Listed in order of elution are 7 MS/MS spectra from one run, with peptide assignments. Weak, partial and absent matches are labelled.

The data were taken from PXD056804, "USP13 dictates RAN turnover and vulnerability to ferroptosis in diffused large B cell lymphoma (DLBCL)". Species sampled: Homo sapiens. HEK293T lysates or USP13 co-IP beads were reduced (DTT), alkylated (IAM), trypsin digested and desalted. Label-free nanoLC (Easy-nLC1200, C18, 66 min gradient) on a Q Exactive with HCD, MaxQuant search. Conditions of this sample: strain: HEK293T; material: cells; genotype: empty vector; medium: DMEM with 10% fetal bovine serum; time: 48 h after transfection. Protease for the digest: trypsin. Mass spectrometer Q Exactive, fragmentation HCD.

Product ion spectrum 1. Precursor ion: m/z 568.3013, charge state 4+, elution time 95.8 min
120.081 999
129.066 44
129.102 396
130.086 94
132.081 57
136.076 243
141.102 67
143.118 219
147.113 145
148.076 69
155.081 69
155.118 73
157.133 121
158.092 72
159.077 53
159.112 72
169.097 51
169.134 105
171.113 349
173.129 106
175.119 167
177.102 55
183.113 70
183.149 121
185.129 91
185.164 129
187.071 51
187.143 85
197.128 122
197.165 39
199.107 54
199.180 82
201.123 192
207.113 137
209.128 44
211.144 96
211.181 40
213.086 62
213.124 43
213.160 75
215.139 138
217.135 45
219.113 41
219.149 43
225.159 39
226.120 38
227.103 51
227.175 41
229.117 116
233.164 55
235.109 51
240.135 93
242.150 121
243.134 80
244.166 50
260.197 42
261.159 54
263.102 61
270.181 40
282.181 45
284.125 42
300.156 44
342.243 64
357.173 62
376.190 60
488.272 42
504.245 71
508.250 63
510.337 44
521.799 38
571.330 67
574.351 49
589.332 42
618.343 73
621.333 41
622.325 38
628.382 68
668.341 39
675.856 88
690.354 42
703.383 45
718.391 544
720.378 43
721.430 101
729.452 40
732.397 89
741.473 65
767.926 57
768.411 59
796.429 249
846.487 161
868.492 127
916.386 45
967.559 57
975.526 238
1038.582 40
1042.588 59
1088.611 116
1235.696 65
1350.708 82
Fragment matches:
* 147.113 = y1+
* 159.112 = y3++
* 589.332 = y6+
* 975.526 = y10+
* 488.272 = y10++
* 1088.611 = y11+
* 1350.708 = y13+
* 675.856 = y13++
* 129.102 = y1-H2O+
* 130.086 = y1-NH3+
* 183.113 = b2-NH3+
* 376.190 = internal FN(+0.98)I
* 120.081 = immonium F
Best match: KAMKQGFEFN(+0.98)IMVVGQSGLGK
Confidence in the match: 30%
Other candidates: KAMKQGFEFNIMVVGQSGLGK picked at isotope +1, probability 30%; QIDNLRTNHQGIYVLQDNK picked at isotope +1, probability 10%

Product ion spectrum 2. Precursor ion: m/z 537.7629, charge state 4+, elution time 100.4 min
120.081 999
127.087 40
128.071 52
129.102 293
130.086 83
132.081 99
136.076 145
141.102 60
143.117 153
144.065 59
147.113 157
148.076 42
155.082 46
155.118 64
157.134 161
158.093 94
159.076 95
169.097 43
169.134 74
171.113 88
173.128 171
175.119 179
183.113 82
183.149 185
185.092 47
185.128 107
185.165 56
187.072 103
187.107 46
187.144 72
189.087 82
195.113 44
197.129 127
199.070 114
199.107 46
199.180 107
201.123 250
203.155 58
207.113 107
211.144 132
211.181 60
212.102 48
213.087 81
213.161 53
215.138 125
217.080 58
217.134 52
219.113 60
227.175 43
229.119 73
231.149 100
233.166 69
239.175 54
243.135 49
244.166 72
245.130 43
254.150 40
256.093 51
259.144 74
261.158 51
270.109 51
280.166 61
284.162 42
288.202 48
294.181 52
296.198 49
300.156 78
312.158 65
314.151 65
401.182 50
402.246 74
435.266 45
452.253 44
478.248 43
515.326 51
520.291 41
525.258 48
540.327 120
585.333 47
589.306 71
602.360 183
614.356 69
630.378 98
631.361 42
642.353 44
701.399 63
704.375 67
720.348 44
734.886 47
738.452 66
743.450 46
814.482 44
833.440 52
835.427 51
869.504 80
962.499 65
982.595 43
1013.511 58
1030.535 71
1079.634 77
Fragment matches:
* 147.113 = y1+
* 183.113 = y3++
* 452.253 = y4+
* 589.306 = y5+
* 720.348 = y6+
* 833.440 = y7+
* 962.499 = y8+
* 525.258 = y9++
* 185.128 = b2+
* 129.102 = y1-H2O+
* 130.086 = y1-NH3+
* 201.123 = y2-NH3+
* 157.134 = a2+
* 120.081 = immonium F
Best match: AIGTEPDSDVLSEIMHSFAK picked at isotope +1
Confidence in the match: 90%
Other candidates: nothing close
Monoisotopic mass: 2146.0252 Da; Species: Homo sapiens; Order not fixed by the main ion series: A1-I2, G3-L11, F18-A19

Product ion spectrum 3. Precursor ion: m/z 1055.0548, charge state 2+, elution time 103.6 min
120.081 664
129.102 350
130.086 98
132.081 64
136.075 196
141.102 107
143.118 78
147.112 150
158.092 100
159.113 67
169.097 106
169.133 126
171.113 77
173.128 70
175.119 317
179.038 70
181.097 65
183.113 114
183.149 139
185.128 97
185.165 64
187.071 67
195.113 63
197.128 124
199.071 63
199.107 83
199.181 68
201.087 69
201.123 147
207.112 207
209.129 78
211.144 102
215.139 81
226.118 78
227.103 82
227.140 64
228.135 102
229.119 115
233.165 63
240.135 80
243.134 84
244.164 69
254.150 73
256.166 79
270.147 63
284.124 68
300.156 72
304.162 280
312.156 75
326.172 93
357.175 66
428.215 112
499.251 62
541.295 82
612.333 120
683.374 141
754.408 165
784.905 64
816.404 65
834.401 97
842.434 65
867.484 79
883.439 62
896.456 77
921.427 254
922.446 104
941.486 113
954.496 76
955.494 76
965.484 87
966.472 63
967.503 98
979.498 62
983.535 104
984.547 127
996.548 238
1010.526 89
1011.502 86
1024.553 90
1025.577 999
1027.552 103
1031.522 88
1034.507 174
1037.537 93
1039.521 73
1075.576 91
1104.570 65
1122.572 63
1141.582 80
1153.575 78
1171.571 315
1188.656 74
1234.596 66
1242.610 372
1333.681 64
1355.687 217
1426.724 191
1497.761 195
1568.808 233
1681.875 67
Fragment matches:
* 175.119 = y1+
* 304.162 = y2+
* 834.401 = y8+
* 921.427 = y9+
* 1034.507 = y10+
* 1171.571 = y11+
* 1242.610 = y12+
* 1355.687 = y13+
* 1426.724 = y14+
* 1497.761 = y15+
* 1568.808 = y16+
* 784.905 = y16++
* 1681.875 = y17+
* 941.486 = y19++
* 228.135 = b3+
* 357.175 = b4+
* 428.215 = b5+
* 541.295 = b6+
* 612.333 = b7+
* 683.374 = b8+
* 754.408 = b9+
* 867.484 = b10+
* 1075.576 = b12+
* 1188.656 = b13+
* 158.092 = y1-NH3+
* 1153.575 = y11-H2O+
* 256.166 = internal ALA
* 300.156 = internal AVE
Best match: GAVEALAAALAHISGATSVDQ(+0.98)R
Confidence in the match: 99%
Other candidates: nothing close
Monoisotopic mass: 2108.0862 Da; Species: Homo sapiens; Order not fixed by the main ion series: G1-V3, G15-D20

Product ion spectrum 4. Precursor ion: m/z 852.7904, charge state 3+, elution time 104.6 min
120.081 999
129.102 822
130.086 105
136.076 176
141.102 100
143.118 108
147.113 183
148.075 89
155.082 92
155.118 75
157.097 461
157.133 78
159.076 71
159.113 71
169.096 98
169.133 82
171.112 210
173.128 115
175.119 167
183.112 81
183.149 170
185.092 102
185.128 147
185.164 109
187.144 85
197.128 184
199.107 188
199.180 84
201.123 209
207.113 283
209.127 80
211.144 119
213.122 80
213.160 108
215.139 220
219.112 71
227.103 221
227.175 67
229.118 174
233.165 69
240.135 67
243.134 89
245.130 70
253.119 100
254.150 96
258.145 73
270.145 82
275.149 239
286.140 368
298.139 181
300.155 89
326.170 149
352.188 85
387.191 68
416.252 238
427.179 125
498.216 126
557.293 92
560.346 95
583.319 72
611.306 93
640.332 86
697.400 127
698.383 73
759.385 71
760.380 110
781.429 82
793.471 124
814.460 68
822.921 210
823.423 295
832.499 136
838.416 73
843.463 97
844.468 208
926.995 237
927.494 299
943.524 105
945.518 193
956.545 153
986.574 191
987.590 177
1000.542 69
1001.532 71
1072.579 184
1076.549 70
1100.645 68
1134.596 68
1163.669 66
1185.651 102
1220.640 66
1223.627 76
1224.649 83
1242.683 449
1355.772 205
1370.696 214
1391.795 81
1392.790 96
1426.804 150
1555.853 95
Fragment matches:
* 147.113 = y1+
* 560.346 = y6+
* 697.400 = y7+
* 844.468 = y8+
* 1072.579 = y10+
* 1242.683 = y12+
* 1355.772 = y13+
* 1426.804 = y14+
* 1555.853 = y15+
* 926.995 = y18++
* 157.097 = b2+
* 286.140 = b3+
* 557.293 = b6+
* 130.086 = y1-NH3+
* 129.102 = a2+
* 258.145 = a3+
* 298.139 = internal PEA
* 300.155 = internal GLE
* 427.179 = internal PEAQ(+0.98)
* 498.216 = internal PEAQ(+0.98)A
* 611.306 = internal PEAQ(+0.98)AL
* 120.081 = immonium F
* 927.494 = y18++ 13C
Best match: GVEITGFPEAQ(+0.98)ALGLEVFHAGTALK
Confidence in the match: 65%
Other candidates: GVEITGFPEAQALGLEVFHAGTALK picked at isotope +1, probability 30%
Species: Homo sapiens

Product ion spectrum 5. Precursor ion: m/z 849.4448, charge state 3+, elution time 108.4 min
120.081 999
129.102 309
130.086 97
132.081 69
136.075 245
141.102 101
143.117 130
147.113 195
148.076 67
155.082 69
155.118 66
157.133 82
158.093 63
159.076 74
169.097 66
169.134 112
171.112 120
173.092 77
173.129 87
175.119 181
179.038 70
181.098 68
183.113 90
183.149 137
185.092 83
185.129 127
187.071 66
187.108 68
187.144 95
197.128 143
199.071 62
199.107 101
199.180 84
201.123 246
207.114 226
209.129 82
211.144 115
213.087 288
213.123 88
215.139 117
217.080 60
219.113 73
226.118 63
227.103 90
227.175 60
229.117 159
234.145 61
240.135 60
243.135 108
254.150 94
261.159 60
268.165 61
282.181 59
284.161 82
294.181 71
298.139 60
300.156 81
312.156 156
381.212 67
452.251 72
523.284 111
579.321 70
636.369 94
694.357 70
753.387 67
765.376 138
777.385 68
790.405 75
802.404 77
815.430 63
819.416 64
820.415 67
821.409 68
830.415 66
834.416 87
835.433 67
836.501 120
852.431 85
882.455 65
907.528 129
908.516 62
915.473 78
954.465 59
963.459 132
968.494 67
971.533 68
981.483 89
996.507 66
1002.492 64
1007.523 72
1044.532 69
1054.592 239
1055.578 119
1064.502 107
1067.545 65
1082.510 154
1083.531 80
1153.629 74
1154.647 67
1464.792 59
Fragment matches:
* 147.113 = y1+
* 234.145 = y2+
* 381.212 = y3+
* 452.251 = y4+
* 523.284 = y5+
* 636.369 = y6+
* 836.501 = y8+
* 907.528 = y9+
* 1054.592 = y10+
* 1153.629 = y11+
* 1464.792 = y14+
* 171.112 = b2+
* 579.321 = b6+
* 694.357 = b7+
* 765.376 = b8+
* 852.431 = b9+
* 981.483 = b10+
* 1082.510 = b11+
* 820.415 = b16++
* 1083.531 = b22++
* 129.102 = y1-H2O+
* 130.086 = y1-NH3+
* 882.455 = y17-H2O++
* 1067.545 = y21-H2O++
* 834.416 = b9-H2O+
* 963.459 = b10-H2O+
* 1064.502 = b11-H2O+
* 143.117 = a2+
* 300.156 = internal AID
* 312.156 = internal PDV
* 120.081 = immonium F
* 835.433 = b9-H2O+ 13C
* 1055.578 = y10+ 13C
* 1154.647 = y11+ 13C
Best match: GIHSAIDASQ(+0.98)TPDVVFASILAAFSK
Confidence in the match: 98%
Other candidates: nothing close
Monoisotopic mass: 2545.3064 Da; Species: Homo sapiens; Order not fixed by the main ion series: G1-I2, H3-I6, P12-V14, S18-I19

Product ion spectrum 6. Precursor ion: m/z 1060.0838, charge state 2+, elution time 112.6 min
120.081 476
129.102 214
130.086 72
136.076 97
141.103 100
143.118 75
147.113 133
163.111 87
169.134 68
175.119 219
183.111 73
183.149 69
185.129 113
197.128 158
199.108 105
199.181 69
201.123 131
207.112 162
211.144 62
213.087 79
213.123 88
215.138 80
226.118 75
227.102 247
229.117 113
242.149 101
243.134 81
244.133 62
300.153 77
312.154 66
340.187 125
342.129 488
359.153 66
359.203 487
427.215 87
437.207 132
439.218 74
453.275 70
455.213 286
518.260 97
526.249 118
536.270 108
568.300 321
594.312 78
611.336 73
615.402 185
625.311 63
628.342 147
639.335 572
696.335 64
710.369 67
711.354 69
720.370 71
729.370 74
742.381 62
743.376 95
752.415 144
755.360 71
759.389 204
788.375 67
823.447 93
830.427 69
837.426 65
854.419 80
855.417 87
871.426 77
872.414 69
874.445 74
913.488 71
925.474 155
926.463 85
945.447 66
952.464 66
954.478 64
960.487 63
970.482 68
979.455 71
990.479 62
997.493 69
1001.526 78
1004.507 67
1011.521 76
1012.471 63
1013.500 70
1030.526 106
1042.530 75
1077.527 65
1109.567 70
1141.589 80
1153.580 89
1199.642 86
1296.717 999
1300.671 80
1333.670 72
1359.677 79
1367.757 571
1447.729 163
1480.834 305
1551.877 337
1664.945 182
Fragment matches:
* 175.119 = y1+
* 359.203 = y3+
* 759.389 = y7+
* 1199.642 = y11+
* 1296.717 = y12+
* 1367.757 = y13+
* 1480.834 = y14+
* 1551.877 = y15+
* 1664.945 = y16+
* 213.087 = b2+
* 342.129 = b3+
* 455.213 = b4+
* 568.300 = b5+
* 639.335 = b6+
* 752.415 = b7+
* 823.447 = b8+
* 742.381 = y7-NH3+
* 970.482 = y9-NH3+
* 437.207 = b4-H2O+
* 427.215 = a4+
* 611.336 = a6+
* 169.134 = internal PV-CO
* 185.129 = internal LA
* 197.128 = internal PV
* 199.108 = internal PE-CO
* 201.123 = internal LD-CO
* 215.138 = internal LT
* 227.102 = internal PE
* 229.117 = internal LD
* 243.134 = internal EI
* 300.153 = internal LDA
* 340.187 = internal PEI
* 453.275 = internal PEIL
Best match: N(+0.98)PEILAIAPVLLDALTDPSR
Confidence in the match: 98%
Other candidates: nothing close
Monoisotopic mass: 2118.1572 Da; Species: Homo sapiens; Order not fixed by the main ion series: N1-P2, V10-D13, A14-D17, P18-S19

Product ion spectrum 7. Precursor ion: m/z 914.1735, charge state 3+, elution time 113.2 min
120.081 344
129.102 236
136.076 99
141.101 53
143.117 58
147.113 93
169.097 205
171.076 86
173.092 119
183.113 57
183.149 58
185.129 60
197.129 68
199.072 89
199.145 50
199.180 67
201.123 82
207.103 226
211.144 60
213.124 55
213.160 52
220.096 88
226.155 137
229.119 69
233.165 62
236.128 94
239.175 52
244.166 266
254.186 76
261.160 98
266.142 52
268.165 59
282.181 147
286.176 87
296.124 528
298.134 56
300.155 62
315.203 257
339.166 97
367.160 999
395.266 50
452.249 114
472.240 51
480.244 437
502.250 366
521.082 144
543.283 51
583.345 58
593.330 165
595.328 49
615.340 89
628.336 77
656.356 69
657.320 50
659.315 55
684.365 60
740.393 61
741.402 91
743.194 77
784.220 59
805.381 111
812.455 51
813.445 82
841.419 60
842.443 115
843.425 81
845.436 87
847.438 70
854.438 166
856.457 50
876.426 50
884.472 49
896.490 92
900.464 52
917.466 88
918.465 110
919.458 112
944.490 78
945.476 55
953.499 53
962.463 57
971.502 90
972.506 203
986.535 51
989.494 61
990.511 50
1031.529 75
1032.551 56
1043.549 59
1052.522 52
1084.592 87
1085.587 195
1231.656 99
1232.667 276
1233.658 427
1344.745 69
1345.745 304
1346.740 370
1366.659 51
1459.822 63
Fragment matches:
* 502.250 = y4+
* 615.340 = y5+
* 845.436 = y7+
* 944.490 = y8+
* 1043.549 = y9+
* 173.092 = b2+
* 286.176 = b3+
* 656.356 = b7+
* 812.455 = b9+
* 1232.667 = b25++
* 268.165 = b3-H2O+
Best match: TALLDAAGVASLLTTAEVVVTEIPKEE
Confidence in the match: 90%
Other candidates: nothing close
Monoisotopic mass: 2739.4794 Da; Species: Homo sapiens; Order not fixed by the main ion series: T1-A2, L4-A7, G8-V9, A10-V18, T21-E22, P24-K25